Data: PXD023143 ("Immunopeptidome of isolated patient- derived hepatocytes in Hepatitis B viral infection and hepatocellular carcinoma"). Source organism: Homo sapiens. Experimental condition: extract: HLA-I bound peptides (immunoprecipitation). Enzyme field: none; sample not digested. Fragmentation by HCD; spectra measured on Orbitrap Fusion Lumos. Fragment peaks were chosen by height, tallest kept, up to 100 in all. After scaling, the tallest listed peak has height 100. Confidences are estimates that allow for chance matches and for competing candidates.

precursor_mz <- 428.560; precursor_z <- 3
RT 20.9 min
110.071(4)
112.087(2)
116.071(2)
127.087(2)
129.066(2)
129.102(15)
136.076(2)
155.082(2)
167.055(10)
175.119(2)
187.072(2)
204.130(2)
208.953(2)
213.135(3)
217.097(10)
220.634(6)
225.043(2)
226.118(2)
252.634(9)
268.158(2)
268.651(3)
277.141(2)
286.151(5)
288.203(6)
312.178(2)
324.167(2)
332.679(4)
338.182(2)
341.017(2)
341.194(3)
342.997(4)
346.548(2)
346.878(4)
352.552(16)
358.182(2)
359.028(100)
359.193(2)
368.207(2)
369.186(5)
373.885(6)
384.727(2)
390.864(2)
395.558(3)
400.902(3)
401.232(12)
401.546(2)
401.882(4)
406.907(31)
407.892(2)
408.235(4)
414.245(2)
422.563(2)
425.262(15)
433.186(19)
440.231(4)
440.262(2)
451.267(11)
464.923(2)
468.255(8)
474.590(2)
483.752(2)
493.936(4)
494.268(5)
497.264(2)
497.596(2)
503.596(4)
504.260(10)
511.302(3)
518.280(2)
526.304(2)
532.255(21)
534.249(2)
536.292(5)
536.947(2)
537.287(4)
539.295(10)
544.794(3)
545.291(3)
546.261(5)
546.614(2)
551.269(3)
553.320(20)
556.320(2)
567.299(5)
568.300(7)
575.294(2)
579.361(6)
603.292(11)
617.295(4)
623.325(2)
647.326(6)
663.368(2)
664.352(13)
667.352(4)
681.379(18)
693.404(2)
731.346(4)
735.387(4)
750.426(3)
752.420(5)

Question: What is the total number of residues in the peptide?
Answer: The peptide has 10 residues.

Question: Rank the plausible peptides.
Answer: REM[Oxidation]VAQQHRL
Certainty: 99%

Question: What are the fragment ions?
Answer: 110.071 (H immonium), 112.087 (R-NH3 immonium), 213.135 (y3++), 217.097 (b3++), 268.651 (y4-NH3++), 286.151 (b2), 288.203 (y2), 332.679 (y5-NH3++), 341.194 (y5++), 369.186 (b3-CH4SO), 408.235 (y3-NH3), 425.262 (y3), 433.186 (b3), 468.255 (b4-CH4SO), 504.260 (a4), 532.255 (b4), 536.292 (y4-NH3), 539.295 (b5-CH4SO), 553.320 (y4), 575.294 (a5), 603.292 (b5), 664.352 (y5-NH3), 667.352 (b6-CH4SO), 681.379 (y5), 731.346 (b6), 735.387 (y6-NH3), 752.420 (y6)

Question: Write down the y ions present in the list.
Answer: y2, y3, y4, y5 and y6.

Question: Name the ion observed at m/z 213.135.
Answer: m/z: 213.135 | Ion: y3++ | Description: the last 3 residues (HRL), charge 2+